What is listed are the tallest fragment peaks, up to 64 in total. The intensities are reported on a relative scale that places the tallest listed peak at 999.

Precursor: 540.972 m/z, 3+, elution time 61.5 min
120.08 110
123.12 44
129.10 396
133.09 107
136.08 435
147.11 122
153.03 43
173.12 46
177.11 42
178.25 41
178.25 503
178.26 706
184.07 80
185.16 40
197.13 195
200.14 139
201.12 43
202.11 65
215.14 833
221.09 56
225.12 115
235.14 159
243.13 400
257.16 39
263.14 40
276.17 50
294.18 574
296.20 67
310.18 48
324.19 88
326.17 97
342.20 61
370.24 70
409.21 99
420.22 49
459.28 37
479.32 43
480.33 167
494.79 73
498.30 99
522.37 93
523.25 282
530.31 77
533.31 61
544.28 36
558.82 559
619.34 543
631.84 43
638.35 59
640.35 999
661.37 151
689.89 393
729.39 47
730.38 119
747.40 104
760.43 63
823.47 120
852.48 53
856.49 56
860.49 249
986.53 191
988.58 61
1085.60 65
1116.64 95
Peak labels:
120.08	imm. F
129.10	y1-H2O+
136.08	imm. Y
147.11	y1+
200.14	internal AK
215.14	a2+
221.09	internal YG
225.12	b2-H2O+
235.14	internal VY-CO
243.13	b2+
257.16	internal GAK
263.14	internal VY
276.17	y2-H2O+
294.18	y2+
310.18	y5++
324.19	b3-H2O+
326.17	internal PLD
342.20	b3+
370.24	internal KLQ
409.21	y3+
420.22	internal YGAK
494.79	y8++
530.31	y9++
544.28	b5-H2O+
558.82	y10++
619.34	y5+
631.84	y11-NH3++
640.35	y11++
689.89	y12++
729.39	y6-H2O+
730.38	y6-NH3+
747.40	y6+
856.49	b8-H2O+
860.49	y7+
988.58	y8+
1116.64	y10+
Proposed sequence: ELVYGAKLQPLDFK (99%)
PTMs: none; Monoisotopic mass: 1619.8923 Da; Explained intensity: 68%

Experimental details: Species of origin: Homo sapiens. Sample details: material: brain tumor tissue; clinical group: medulloblastoma; extract: HLA class II immunoprecipitation (Tü39 and L243). Take into account that no protease digestion was applied to these peptides. Measured on Orbitrap Fusion Lumos (HCD).